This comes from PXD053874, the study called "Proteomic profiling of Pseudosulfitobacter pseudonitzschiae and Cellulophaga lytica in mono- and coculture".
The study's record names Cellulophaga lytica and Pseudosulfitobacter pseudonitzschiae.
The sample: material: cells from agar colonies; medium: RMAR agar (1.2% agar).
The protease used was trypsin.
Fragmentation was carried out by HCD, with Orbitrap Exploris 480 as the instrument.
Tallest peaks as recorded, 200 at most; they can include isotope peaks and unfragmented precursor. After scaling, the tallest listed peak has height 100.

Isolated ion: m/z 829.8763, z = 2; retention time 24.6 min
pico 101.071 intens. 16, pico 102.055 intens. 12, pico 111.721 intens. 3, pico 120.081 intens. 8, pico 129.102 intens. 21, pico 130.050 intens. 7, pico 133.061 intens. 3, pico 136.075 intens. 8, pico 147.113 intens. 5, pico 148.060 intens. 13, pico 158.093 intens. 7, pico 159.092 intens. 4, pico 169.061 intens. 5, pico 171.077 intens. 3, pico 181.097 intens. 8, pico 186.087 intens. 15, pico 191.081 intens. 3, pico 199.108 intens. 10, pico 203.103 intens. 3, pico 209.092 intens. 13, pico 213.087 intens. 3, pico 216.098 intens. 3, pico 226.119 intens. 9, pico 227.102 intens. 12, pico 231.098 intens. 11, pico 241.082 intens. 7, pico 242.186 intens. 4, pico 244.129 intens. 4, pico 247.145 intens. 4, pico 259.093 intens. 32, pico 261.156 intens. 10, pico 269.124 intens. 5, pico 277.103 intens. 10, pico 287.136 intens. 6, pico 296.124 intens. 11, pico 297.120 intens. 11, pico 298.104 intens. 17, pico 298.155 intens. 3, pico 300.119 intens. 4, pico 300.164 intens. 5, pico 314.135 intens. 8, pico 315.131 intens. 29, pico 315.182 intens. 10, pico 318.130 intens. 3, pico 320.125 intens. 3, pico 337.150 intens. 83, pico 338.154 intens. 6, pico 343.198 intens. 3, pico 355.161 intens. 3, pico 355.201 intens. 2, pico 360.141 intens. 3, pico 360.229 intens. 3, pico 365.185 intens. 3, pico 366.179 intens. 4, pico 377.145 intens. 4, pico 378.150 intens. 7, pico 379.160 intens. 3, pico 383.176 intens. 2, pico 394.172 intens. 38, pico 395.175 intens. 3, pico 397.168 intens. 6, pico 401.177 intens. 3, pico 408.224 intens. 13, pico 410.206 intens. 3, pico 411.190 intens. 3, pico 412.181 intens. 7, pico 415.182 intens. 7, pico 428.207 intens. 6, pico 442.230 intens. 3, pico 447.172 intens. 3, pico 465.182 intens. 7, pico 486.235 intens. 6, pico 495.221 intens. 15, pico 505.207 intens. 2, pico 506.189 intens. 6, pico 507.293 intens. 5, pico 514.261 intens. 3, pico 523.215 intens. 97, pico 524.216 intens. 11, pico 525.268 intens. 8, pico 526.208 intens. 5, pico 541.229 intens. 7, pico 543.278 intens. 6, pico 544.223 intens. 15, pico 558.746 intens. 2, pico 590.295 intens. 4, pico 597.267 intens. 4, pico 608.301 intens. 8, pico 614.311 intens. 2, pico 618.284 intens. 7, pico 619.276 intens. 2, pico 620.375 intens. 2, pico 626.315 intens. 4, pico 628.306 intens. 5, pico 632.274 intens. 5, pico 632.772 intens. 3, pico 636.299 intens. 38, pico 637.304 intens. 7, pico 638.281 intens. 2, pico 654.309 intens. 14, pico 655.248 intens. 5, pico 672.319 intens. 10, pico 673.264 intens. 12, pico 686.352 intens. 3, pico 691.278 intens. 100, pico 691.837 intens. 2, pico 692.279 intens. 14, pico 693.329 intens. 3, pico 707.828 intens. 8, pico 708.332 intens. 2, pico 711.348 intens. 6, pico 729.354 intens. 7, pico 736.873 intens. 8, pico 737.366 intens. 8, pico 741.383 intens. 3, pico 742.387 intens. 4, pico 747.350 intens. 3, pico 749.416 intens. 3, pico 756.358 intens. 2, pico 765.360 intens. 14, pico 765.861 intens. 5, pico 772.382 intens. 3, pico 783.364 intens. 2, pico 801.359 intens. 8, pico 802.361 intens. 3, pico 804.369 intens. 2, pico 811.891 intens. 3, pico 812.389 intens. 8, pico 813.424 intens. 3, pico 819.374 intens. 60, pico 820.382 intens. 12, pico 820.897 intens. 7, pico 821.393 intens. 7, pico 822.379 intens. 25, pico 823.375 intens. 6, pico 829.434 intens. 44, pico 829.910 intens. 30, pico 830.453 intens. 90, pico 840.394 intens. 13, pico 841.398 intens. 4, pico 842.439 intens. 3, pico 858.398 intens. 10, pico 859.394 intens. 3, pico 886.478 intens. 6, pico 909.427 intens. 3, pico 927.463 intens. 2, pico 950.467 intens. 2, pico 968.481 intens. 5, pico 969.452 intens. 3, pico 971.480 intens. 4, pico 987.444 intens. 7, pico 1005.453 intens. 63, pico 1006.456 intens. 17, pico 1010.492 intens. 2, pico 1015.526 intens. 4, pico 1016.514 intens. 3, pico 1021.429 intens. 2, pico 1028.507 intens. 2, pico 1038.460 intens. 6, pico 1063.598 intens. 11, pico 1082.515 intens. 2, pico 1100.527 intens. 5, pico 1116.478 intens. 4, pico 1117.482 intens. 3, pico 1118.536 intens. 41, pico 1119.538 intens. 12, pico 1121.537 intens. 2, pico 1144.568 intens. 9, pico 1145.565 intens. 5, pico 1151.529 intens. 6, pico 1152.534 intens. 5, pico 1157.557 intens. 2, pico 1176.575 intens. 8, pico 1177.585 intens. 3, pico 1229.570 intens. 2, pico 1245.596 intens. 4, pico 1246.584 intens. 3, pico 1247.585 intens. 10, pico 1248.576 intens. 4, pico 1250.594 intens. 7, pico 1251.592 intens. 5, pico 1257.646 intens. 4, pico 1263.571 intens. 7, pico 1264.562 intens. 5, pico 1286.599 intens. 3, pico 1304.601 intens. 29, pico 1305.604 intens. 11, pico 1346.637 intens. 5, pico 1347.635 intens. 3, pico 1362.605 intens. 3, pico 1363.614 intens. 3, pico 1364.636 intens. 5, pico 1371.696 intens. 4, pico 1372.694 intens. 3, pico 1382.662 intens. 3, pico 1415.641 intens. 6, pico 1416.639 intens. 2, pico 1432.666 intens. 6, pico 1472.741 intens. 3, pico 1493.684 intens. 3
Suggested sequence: EPQGEIWKPESTEE
ID confidence: fairly high, 90%
Close rivals: none close
Mods: none
Precursor error: -5.5 ppm
Explained intensity: 63%
Bond coverage: 12 of 13
Source protein: Cytochrome c class I (Celly_2052, F0RE99)
Location: 282-295
Taxon: Cellulophaga lytica
Precursor neutral mass: 1657.738 Da
Residues whose order the peaks leave open: P9-E10
Ions assigned: imm. Q 101.07; a1 102.06; y1-H2O 130.05; y1 148.06; int(QG-CO) 158.09; imm. W 159.09; int(QG) 186.09; a2 199.11; int(TE-CO) 203.10; b2-H2O 209.09; int(TE-H2O) 213.09; int(PQ) 226.12; b2 227.10; int(TE) 231.10; y2-H2O 259.09; y2 277.10; int(PES-H2O) 296.12; int(QGE-H2O) 297.12; int(EST-H2O) 300.12; int(PES) 314.14; int(QGE) 315.13; int(WK) 315.18; int(EST) 318.13; b3-H2O 337.15; b3-H2O iso1 338.15; b3 355.16; int(KPE) 355.20; y3-H2O 360.14; y3 378.15; b4-H2O 394.17; b4-H2O iso1 395.18; b4 412.18; int(PEST) 415.18; int(KPES) 442.23; y4-H2O 447.17; y4 465.18; int(GEIW) 486.24; b5-H2O 523.22; b5-H2O iso1 524.22; int(PQGEI) 525.27; b5 541.23; int(PESTE) 544.22; a6 626.32; b6-H2O 636.30; b6-H2O iso1 637.30; b6 654.31; y6-H2O 673.26; y6 691.28; b12++ 691.84; y6 iso1 692.28; y12-H2O++ 707.83; y12-H2O++ iso1 708.33; int(PQGEIW) 711.35; b13-H2O++ 747.35; b13++ 756.36; y13++ 765.36; y13++ iso1 765.86; y7-H2O 801.36; y7-H2O iso1 802.36; a7 812.39; y7 819.37; y7 iso1 820.38; y7 iso2 821.39; b7-H2O 822.38; b7-H2O iso1 823.38; b7 840.39; b7 iso1 841.40; b8-H2O 950.47; b8 968.48; y8-H2O 987.44; y8 1005.45; y8 iso1 1006.46; y9-H2O 1100.53; y9 1118.54; y9 iso1 1119.54; b10-H2O 1176.58; b10-H2O iso1 1177.59; y10-H2O 1229.57; y10 1247.59; y11-H2O 1286.60; y11 1304.60; y11 iso1 1305.60; b12-H2O 1364.64; b12 1382.66; y12-NH3 1415.64; y12-NH3 iso1 1416.64; y12 1432.67; b13-H2O 1493.68